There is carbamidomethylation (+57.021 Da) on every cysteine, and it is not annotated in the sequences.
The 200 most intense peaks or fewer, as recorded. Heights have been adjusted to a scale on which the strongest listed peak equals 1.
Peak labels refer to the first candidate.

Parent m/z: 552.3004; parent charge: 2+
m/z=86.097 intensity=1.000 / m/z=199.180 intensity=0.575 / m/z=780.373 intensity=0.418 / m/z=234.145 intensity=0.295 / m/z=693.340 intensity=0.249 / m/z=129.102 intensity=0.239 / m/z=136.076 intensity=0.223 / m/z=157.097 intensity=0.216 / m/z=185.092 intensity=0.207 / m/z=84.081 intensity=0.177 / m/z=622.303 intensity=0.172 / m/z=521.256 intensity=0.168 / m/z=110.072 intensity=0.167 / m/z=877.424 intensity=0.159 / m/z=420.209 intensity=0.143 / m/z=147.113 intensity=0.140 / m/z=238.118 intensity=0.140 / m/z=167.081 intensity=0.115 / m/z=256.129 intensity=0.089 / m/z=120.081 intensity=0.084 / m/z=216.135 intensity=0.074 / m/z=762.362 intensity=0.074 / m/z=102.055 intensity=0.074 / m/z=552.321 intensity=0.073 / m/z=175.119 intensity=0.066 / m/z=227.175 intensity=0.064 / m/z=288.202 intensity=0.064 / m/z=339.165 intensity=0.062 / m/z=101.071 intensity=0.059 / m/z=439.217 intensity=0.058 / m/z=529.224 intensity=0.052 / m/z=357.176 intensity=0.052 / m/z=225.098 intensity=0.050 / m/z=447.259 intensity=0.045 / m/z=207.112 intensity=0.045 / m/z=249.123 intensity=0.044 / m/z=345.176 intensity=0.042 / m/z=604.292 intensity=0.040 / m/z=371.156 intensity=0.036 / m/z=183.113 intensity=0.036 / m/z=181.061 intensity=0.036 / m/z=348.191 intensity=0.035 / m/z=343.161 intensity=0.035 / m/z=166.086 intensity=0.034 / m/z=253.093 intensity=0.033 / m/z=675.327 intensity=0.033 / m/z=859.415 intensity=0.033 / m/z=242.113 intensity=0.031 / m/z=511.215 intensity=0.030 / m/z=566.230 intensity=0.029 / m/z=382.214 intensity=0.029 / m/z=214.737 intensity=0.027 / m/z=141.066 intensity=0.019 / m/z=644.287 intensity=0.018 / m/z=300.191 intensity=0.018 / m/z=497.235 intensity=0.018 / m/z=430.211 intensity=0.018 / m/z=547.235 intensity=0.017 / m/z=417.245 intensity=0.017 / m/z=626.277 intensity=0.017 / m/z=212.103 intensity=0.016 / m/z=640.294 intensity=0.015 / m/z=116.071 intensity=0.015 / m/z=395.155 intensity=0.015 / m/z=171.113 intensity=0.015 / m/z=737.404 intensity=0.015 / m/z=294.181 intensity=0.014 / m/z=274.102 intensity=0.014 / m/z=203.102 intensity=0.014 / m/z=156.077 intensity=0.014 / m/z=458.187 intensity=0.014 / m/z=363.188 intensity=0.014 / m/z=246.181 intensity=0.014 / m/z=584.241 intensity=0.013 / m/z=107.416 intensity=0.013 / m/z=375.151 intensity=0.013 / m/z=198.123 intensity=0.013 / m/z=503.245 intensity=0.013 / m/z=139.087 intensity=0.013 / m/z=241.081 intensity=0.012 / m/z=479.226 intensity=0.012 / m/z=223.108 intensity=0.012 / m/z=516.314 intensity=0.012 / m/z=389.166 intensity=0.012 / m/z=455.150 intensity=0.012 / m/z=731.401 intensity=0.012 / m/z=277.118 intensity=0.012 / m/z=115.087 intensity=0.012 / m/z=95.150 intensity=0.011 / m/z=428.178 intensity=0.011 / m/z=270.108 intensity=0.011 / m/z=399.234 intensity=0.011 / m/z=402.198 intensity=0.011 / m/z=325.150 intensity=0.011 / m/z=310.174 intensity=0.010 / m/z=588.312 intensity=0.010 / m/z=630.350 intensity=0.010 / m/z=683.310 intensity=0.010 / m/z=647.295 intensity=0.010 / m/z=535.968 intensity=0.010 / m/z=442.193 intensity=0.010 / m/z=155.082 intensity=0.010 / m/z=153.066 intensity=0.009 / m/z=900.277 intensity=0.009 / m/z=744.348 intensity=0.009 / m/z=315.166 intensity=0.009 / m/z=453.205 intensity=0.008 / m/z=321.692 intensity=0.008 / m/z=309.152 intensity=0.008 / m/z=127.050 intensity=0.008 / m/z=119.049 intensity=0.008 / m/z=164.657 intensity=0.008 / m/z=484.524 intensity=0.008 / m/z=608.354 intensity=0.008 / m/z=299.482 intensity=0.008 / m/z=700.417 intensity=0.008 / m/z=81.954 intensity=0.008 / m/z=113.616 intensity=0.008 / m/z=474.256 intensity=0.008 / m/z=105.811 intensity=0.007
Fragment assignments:
y1 +K	147.113
y2 +S	234.145
y3 +E	363.188
y4 +G	420.209
y5 +T	521.256
y6 +T	622.303
y7 +A	693.340
y8 +S	780.373
y9 +P	877.424
y9(2+)	439.217
b2 +LI	227.175
y1-H2O	129.102
y2-H2O	216.135
y3-H2O	345.176
y4-H2O	402.198
y5-H2O	503.245
y6-H2O	604.292
y7-H2O	675.327
y8-H2O	762.362
y9-H2O	859.415
y9-H2O(2+)	430.211
a2	199.180
PS-CO internal	157.097
PS-H2O internal	167.081
PS internal	185.092
TT internal	203.102
PSA-H2O internal	238.118
PSA internal	256.129
GES internal	274.102
PSAT internal	357.176
TGES internal	375.151
TTGE internal	389.166
immonium K-NH3	84.081
immonium L/I	86.097
immonium E	102.055
Best hit: LIPSATTGESK
Estimated probability: 99%
Lower-ranked matches: none in contention
Modified residues: none
Chemical formula: C47H82N12O18
Error: -0.7 ppm
Bonds covered: 9 of 10
Neutral mass: 1102.586 Da

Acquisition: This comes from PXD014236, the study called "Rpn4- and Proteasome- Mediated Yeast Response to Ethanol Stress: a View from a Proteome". The sample derives from Saccharomyces cerevisiae. Sample details: medium: YPD. Proteins were subjected to digestion with trypsin. Acquisition was done on Q Exactive HF.